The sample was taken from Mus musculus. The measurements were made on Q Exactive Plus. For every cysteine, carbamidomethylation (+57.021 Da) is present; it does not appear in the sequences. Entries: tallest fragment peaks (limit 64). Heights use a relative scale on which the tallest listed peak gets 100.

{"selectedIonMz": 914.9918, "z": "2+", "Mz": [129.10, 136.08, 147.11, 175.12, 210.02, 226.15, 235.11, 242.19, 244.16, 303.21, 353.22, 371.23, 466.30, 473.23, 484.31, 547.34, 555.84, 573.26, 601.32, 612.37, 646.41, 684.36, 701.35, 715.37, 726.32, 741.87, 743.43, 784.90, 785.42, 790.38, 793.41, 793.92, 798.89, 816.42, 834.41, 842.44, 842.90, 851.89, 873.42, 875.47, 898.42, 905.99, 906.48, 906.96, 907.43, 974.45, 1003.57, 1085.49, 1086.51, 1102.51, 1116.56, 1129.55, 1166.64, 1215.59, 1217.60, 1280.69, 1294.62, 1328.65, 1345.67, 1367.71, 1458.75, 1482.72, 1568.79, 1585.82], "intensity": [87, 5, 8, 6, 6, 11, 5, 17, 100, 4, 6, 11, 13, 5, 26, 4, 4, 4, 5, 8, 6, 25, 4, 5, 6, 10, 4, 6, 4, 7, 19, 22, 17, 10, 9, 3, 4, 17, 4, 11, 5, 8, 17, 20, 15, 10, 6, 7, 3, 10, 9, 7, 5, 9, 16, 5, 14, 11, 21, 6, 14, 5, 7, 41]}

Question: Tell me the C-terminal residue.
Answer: That is lysine (K).

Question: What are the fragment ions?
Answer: 129.10 = y1-H2O+; 147.11 = y1+; 226.15 = y2-H2O+; 242.19 = int. LK; 244.16 = y2+; 353.22 = b3-H2O+; 371.23 = b3+; 466.30 = b4-H2O+; 473.23 = y4+; 484.31 = b4+; 601.32 = y5+; 612.37 = b5+; 715.37 = y6+; 784.90 = b14-NH3++; 785.42 = y14-NH3++; 793.41 = b14++; 793.92 = b14++ isotope; 816.42 = y7+; 905.99 = p-H2O++; 906.48 = p-NH3++; 1116.56 = y10+; 1217.60 = y11+; 1328.65 = y12-NH3+; 1345.67 = y12+; 1458.75 = y13+; 1568.79 = b14-NH3+; 1585.82 = b14+

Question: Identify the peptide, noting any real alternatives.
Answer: (+42.01)-SLKIQTSNVTNKNDPK [confident, 99%]

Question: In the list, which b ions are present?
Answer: b3, b4, b5 and b14.

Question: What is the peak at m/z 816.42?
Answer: The signal at m/z 816.42 corresponds to y7+, namely the last 7 residues (TNKNDPK), charge 1+.